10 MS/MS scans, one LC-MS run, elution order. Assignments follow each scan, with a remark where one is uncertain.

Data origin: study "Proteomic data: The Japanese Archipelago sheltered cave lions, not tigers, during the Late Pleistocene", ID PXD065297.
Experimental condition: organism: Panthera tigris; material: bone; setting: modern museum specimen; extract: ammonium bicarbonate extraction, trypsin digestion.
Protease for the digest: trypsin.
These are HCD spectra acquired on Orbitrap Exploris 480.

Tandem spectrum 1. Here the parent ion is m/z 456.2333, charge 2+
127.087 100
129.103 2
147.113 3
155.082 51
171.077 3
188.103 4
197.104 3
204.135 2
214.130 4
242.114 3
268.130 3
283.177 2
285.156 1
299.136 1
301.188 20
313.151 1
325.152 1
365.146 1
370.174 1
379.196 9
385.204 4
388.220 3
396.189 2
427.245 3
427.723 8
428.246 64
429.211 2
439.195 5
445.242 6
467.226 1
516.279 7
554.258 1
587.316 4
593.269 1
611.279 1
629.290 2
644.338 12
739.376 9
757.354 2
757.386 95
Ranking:
1. GPP[+15.9949]GAAGSPGK | high
Modified residues: oxidation on P3
Precursor mass error: +1.3 ppm
Marked peaks: [(127.09, "a2+"), (757.39, "y9+"), (155.08, "b2+"), (301.19, "y3+"), (644.34, "y8+"), (379.20, "y9++"), (739.38, "y9-H2O+"), (427.72, "y10++"), (516.28, "y6+"), (445.24, "y5+"), (587.32, "y7+"), (388.22, "y4+"), (242.11, "internal P[+15.9949]GA"), (268.13, "b3+"), (147.11, "y1+"), (171.08, "internal P[+15.9949]G"), (204.14, "y2+"), (396.19, "b5+"), (129.10, "y1-H2O+"), (283.18, "y3-H2O+"), (467.23, "b6+"), (313.15, "internal P[+15.9949]GAA"), (370.17, "internal P[+15.9949]GAAG"), (325.15, "b4+"), (593.27, "b8-H2O+"), (611.28, "b8+"), (285.16, "y7-H2O++"), (299.14, "internal GSPG")]

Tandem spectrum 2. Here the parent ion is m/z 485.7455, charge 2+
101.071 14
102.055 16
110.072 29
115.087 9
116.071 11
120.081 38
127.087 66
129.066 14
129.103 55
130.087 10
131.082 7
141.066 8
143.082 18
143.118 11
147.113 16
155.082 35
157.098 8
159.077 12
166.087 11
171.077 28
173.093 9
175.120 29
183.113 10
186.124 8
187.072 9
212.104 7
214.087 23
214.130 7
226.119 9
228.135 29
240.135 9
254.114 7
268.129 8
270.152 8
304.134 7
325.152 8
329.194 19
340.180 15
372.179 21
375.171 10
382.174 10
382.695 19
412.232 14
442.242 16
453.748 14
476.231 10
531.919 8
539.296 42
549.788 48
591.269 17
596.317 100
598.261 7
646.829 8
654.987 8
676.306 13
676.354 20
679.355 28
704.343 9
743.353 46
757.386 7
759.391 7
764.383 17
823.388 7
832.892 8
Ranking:
1. AGVM[+15.9949]GPP[+15.9949]GPR | moderate
Marked peaks: [(596.32, "y6+"), (743.35, "y7+"), (539.30, "y5+"), (175.12, "y1+"), (228.14, "b3+"), (679.36, "y7-CH4SO+"), (372.18, "y7++"), (329.19, "y3+"), (442.24, "y4+"), (340.18, "y7-CH4SO++"), (101.07, "a2+"), (129.07, "b2+"), (453.75, "precursor-CH4SO++"), (375.17, "b4+"), (325.15, "internal GPP[+15.9949]G"), (268.13, "internal GPP[+15.9949]"), (270.15, "y5++"), (304.13, "internal GVM[+15.9949]")]

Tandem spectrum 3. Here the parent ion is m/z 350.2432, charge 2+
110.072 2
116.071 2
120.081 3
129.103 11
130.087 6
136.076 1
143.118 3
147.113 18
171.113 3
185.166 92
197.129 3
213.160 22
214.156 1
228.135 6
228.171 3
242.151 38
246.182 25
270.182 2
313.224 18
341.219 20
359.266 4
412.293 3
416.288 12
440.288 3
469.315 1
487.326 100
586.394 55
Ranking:
1. LAGVLVK | moderate
Marked peaks: [(586.39, "y6+"), (242.15, "b3+"), (246.18, "y2+"), (341.22, "b4+"), (147.11, "y1+"), (313.22, "a4+"), (129.10, "y1-H2O+"), (130.09, "y1-NH3+"), (228.14, "internal AGV"), (359.27, "y3+"), (228.17, "y2-H2O+"), (270.18, "internal GVL"), (214.16, "a3+")]

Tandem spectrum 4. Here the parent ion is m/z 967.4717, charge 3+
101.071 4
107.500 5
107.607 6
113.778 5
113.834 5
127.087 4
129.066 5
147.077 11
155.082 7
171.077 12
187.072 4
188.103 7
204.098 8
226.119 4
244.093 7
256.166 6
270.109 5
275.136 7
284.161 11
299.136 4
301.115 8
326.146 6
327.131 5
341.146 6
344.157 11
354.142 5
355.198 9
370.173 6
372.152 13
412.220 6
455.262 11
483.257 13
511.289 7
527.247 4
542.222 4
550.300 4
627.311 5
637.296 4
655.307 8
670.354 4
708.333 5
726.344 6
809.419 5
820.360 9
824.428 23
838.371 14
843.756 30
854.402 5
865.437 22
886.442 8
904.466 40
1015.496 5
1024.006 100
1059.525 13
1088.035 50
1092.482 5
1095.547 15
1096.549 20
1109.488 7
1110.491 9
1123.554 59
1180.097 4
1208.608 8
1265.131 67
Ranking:
1. GDAGAPGAPGSQGAPGLQ[+0.9840]GM[+15.9949]PGERGAAGLPGPK | very low
2. GDAGAPGAPGSQ[+0.9840]GAPGLQGM[+15.9949]PGERGAAGLPGPK | very low
3. GDAGAP[+15.9949]GAPGSQGAPGLQGMPGERGAAGLPGPK via the M+1 peak | very low
Marked peaks (first sequence): [(1265.13, "y28++"), (1095.55, "y24-NH3++"), (838.37, "b11+"), (372.15, "b5+"), (284.16, "y3-NH3+"), (344.16, "a5+"), (820.36, "b11-H2O+"), (301.12, "b4+"), (886.44, "y30+++"), (244.09, "b3+"), (256.17, "y5++"), (354.14, "b5-H2O+"), (101.07, "immonium Q")]

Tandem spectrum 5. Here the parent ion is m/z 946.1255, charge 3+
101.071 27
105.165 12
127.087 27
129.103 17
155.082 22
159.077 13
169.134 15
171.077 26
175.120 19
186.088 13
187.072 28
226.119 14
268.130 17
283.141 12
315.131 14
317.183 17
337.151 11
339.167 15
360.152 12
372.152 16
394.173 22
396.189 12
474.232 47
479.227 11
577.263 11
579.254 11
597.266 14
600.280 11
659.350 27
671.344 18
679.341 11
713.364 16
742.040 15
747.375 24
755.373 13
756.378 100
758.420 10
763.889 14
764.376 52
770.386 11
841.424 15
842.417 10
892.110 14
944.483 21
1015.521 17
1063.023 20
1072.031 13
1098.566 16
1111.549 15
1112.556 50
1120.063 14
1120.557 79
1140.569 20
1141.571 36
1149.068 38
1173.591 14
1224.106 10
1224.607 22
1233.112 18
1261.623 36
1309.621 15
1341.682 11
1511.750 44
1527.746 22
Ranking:
1. GEQGPAGP[+15.9949]P[+15.9949]GFQGLP[+15.9949]GPAGTAGEVGKP[+15.9949]GER | very low
2. GEQGPAGPP[+15.9949]GFQGLP[+15.9949]GP[+15.9949]AGTAGEVGKP[+15.9949]GER | very low
Positional isomers that this scan does not fully resolve.
Marked peaks (first sequence): [(756.38, "y16++"), (1120.56, "y23++"), (474.23, "y4+"), (1511.75, "y16+"), (1149.07, "y24++"), (1261.62, "y27++"), (187.07, "b2+"), (127.09, "internal GP-CO"), (659.35, "y6+"), (101.07, "immonium Q"), (171.08, "internal GP[+15.9949]"), (747.38, "y16-H2O++"), (1224.61, "y26-NH3++"), (155.08, "internal GP"), (944.48, "y9+"), (175.12, "y1+"), (1233.11, "y26++"), (671.34, "y14++"), (268.13, "internal P[+15.9949]GP"), (1015.52, "y10+"), (372.15, "b4+"), (1098.57, "y11-H2O+"), (339.17, "internal PAGP[+15.9949]"), (841.42, "y18++"), (1111.55, "y23-H2O++"), (315.13, "b3+"), (1173.59, "y12+"), (597.27, "b7+"), (226.12, "internal GPA"), (159.08, "a2+"), (186.09, "internal QG"), (396.19, "internal P[+15.9949]GPAG"), (283.14, "internal QGP"), (579.25, "b7-H2O+"), (1341.68, "y14+"), (758.42, "y7+"), (1224.11, "y26-H2O++")]

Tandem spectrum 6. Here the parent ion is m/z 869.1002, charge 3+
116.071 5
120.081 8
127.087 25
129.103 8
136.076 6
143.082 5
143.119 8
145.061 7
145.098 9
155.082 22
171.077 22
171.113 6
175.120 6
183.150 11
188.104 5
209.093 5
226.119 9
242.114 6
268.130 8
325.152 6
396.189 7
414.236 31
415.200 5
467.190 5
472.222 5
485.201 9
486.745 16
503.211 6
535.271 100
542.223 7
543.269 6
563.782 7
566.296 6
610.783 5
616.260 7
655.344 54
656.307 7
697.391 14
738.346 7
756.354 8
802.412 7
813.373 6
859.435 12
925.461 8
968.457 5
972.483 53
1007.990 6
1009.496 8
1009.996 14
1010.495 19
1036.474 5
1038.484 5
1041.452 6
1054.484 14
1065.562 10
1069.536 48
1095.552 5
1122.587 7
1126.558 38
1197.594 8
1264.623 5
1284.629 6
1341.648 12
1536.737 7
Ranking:
1. GSDGSVGPVGP[+15.9949]AGPIGSAGPP[+15.9949]GFP[+15.9949]GAP[+15.9949]GPK | very low
Marked peaks: [(535.27, "y11++"), (655.34, "y7+"), (972.48, "y10+"), (1069.54, "y11+"), (1126.56, "y12+"), (414.24, "y4+"), (127.09, "internal GP-CO"), (171.08, "internal GP[+15.9949]"), (155.08, "internal GP"), (486.75, "y10++"), (1054.48, "b13+"), (1341.65, "y15+"), (859.44, "y9+"), (226.12, "internal AGP"), (485.20, "b6-H2O+"), (1197.59, "y13+"), (925.46, "y21++"), (120.08, "immonium F"), (143.12, "internal IG-CO"), (756.35, "b9+"), (268.13, "internal GPP[+15.9949]"), (129.10, "y1-H2O+"), (1536.74, "b19+"), (563.78, "y12++"), (145.06, "b2+"), (802.41, "y8+"), (738.35, "b9-H2O+"), (542.22, "b7-H2O+"), (325.15, "internal GPP[+15.9949]G"), (242.11, "internal GP[+15.9949]A"), (503.21, "b6+"), (1284.63, "y14+"), (171.11, "internal IG"), (813.37, "b10+"), (1036.47, "b13-H2O+"), (143.08, "internal GP[+15.9949]-CO"), (1264.62, "b15+"), (415.20, "internal PP[+15.9949]GF")]

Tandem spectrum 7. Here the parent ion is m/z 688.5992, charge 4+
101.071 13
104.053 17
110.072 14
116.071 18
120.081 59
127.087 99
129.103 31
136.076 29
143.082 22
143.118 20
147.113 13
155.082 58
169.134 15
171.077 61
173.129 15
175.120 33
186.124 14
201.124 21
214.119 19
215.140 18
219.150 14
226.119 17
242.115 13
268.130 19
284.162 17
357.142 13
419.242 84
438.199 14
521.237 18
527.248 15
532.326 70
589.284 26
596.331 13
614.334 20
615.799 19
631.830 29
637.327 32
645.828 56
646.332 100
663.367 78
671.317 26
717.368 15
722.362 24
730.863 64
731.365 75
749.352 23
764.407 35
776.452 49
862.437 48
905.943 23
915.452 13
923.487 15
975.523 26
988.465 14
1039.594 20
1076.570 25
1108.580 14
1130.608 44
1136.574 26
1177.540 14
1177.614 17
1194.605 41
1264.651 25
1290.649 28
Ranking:
1. GPP[+15.9949]GRP[+15.9949]GLP[+15.9949]GADGLP[+15.9949]GPP[+15.9949]GTM[+15.9949]LMLPFR | moderate
Marked peaks: [(646.33, "y11++"), (127.09, "a2+"), (419.24, "y3+"), (663.37, "y5+"), (731.37, "y13++"), (532.33, "y4+"), (730.86, "b16++"), (171.08, "internal P[+15.9949]G"), (120.08, "immonium F"), (155.08, "b2+"), (645.83, "b14++"), (776.45, "y6+"), (1130.61, "y10-CH4SO+"), (1194.61, "y10+"), (764.41, "b8+"), (175.12, "y1+"), (637.33, "y11-H2O++"), (1290.65, "b14+"), (589.28, "b13++"), (722.36, "y13-H2O++"), (905.94, "b20-H2O++"), (143.08, "internal P[+15.9949]G-CO"), (614.33, "y11-CH4SO++"), (268.13, "b3+"), (104.05, "immonium M"), (284.16, "internal P[+15.9949]GL"), (527.25, "internal P[+15.9949]GADGL"), (923.49, "y7+"), (988.47, "b21++"), (438.20, "internal P[+15.9949]GPP[+15.9949]G"), (357.14, "internal P[+15.9949]GAD"), (242.12, "internal P[+15.9949]GA")]

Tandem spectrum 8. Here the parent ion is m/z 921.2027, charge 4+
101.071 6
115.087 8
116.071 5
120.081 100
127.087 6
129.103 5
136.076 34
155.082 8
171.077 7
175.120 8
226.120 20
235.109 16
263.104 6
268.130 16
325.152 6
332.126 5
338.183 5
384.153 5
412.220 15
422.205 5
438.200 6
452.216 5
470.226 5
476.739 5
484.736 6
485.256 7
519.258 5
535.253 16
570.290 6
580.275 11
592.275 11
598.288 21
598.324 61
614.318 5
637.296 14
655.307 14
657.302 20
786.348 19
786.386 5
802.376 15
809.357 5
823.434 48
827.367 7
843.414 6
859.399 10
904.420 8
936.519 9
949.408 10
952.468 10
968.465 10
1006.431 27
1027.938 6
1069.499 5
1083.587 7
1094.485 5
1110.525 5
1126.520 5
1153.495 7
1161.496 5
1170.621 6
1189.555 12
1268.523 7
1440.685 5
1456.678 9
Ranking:
1. TGDAGPVGP[+15.9949]PGPP[+15.9949]GPP[+15.9949]GPPGPPSGGFDFSFLPQPPQEK | very low
2. TGDAGPVGPP[+15.9949]GPP[+15.9949]GPPGP[+15.9949]PGPPSGGFDFSFLPQPPQEK | very low
3. TGDAGPVGP[+15.9949]PGPP[+15.9949]GPPGPP[+15.9949]GPPSGGFDFSFLPQPPQEK | very low
Positional isomers that this scan does not fully resolve.
Marked peaks (first sequence): [(120.08, "immonium F"), (598.32, "y5+"), (823.43, "y7+"), (598.29, "b7+"), (226.12, "internal PQ"), (535.25, "internal P[+15.9949]PGPP[+15.9949]G"), (268.13, "internal GP[+15.9949]P"), (235.11, "internal FS"), (412.22, "y7++"), (655.31, "b8+"), (637.30, "b8-H2O+"), (1189.56, "b14+"), (580.28, "b7-H2O+"), (936.52, "y8+"), (1456.68, "b17+"), (155.08, "internal GP"), (904.42, "b11-H2O+"), (171.08, "internal GP[+15.9949]"), (1083.59, "y9+"), (1170.62, "y10+"), (438.20, "internal P[+15.9949]GPP[+15.9949]G"), (101.07, "immonium Q"), (263.10, "internal FD"), (570.29, "a7+"), (127.09, "internal GP-CO"), (325.15, "internal GP[+15.9949]PG"), (384.15, "b5-H2O+"), (452.22, "internal PPQE"), (129.10, "y1-H2O+"), (519.26, "internal PGPP[+15.9949]GP"), (422.21, "internal PGPP[+15.9949]G")]

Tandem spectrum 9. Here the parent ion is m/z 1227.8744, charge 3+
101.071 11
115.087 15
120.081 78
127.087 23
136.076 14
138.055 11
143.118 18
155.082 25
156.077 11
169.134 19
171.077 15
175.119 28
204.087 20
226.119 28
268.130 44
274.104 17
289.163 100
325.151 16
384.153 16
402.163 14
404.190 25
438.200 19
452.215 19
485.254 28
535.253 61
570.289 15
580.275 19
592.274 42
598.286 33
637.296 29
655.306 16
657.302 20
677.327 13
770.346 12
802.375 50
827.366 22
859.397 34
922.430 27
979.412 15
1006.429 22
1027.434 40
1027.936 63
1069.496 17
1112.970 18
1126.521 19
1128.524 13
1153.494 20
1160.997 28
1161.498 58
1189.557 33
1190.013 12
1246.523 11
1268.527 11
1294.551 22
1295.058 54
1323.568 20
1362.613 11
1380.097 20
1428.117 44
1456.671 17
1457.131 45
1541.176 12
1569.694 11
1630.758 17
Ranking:
1. GSQGSQGPAGPP[+15.9949]GPP[+15.9949]GP[+15.9949]PGPP[+15.9949]GPSGGGYDFGYEGDFYR | very low
2. GSQGSQGPAGP[+15.9949]PGPP[+15.9949]GPP[+15.9949]GPP[+15.9949]GPSGGGYDFGYEGDFYR | very low
Positional isomers that this scan does not fully resolve.
Marked peaks (first sequence): [(120.08, "immonium F"), (1027.94, "y19++ isotope"), (535.25, "internal PP[+15.9949]GPP[+15.9949]G"), (1161.50, "y22++ isotope"), (1295.06, "y25++ isotope"), (268.13, "internal GPP[+15.9949]"), (1428.12, "y28++"), (1027.43, "y19++"), (1161.00, "y22++"), (226.12, "internal GPA"), (175.12, "y1+"), (485.25, "y3+"), (1006.43, "y8+"), (1294.55, "y25++"), (827.37, "b10+"), (657.30, "y5+"), (1153.49, "y9+"), (452.22, "internal PP[+15.9949]GPS"), (438.20, "internal P[+15.9949]GPP[+15.9949]G"), (325.15, "internal GPP[+15.9949]G"), (136.08, "immonium Y"), (770.35, "b9+"), (101.07, "immonium Q"), (1268.53, "y10+")]

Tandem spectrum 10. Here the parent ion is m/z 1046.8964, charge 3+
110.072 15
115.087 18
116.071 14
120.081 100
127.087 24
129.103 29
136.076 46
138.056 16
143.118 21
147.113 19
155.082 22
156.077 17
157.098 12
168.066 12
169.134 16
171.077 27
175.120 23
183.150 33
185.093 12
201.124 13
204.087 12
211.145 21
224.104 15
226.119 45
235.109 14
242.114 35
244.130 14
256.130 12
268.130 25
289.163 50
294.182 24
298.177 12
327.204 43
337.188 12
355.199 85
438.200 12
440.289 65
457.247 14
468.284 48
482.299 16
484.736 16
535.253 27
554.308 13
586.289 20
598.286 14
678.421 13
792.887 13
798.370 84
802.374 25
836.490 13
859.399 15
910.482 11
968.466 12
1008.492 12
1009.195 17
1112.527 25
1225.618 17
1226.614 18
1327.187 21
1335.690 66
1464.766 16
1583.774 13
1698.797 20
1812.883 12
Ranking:
1. LPSGLPASLLTLYLDNNKISNIPDEYFK via the M+3 peak | low
2. LPSGLPASLLTLYLDN[+0.9840]NKISNIPDEYFK via the M+2 peak | very low
3. LPSGLPASLLTLYLDNN[+0.9840]KISNIPDEYFK via the M+2 peak | very low
The 1 Da shift has two readings: isotope or deamidation.
Marked peaks (first sequence): [(120.08, "immonium F"), (355.20, "b4+"), (798.37, "y6+"), (1335.69, "y11-H2O+"), (440.29, "a5+"), (468.28, "b5+"), (136.08, "immonium Y"), (327.20, "a4+"), (242.11, "internal PSG"), (183.15, "a2+"), (129.10, "y1-H2O+"), (1112.53, "y9+"), (294.18, "y2+"), (211.15, "b2+"), (586.29, "y4+"), (147.11, "y1+"), (1226.61, "y10+ isotope"), (1225.62, "y10+"), (482.30, "internal PASLL"), (224.10, "internal PSG-H2O"), (457.25, "y3+"), (201.12, "internal SL"), (836.49, "b9+"), (157.10, "internal PS-CO"), (185.09, "internal PS"), (298.18, "b3+"), (337.19, "b4-H2O+"), (256.13, "internal PAS")]